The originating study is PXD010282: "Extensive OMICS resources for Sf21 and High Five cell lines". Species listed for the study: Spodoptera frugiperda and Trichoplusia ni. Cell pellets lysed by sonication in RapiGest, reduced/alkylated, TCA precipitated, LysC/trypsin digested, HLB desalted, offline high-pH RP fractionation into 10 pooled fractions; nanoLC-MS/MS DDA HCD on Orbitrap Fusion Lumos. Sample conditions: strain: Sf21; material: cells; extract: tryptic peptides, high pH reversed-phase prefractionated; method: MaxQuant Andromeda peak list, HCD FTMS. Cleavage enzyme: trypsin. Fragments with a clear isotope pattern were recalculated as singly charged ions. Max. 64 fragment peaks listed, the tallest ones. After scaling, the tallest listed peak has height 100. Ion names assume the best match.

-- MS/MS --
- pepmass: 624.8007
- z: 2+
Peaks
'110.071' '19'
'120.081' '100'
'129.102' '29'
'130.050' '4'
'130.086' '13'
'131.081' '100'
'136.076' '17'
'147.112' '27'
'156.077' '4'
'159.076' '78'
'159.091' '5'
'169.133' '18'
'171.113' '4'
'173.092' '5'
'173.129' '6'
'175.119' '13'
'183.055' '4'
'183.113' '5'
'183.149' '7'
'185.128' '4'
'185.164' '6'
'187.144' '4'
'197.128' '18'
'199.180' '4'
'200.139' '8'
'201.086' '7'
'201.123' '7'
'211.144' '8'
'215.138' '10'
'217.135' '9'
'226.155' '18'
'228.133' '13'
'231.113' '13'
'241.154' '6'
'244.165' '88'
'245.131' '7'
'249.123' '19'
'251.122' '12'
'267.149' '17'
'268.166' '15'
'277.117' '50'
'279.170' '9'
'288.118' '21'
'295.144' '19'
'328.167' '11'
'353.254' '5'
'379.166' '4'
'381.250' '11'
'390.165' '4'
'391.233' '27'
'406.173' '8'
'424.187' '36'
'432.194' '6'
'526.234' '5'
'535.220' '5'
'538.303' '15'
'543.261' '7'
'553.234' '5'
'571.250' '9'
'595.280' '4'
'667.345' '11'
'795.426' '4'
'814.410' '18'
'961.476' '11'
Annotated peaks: y1 +K = 147.112, y2 +P = 244.165, y3 +F = 391.233, y4 +F = 538.303, y5 +E = 667.345, y6 +F = 814.410, y7 +F = 961.476, b2 +SA = 159.076, b3 +E = 288.118, y1-H2O = 129.102, y1-NH3 = 130.086, y2-H2O = 226.155, a2 = 131.081, int AE-CO = 173.092, int AE = 201.086, int FP-CO = 217.135, int FP = 245.131, int EF-CO = 249.123, int FF-CO = 267.149, int EF = 277.117, int FF = 295.144, int EFF-H2O = 406.173, int EFF = 424.187, int FFEF = 571.250, imm. F = 120.081
Top candidate: SAEFFEFFPK
Estimated probability: 99%
Chemical formula: C63H81N11O16
Calculated monoisotopic mass: 1247.5863 Da
Precursor error: +0.5 ppm
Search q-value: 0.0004
Termini: one end was not made by the enzyme
Order not shown by the fragments: S1-A2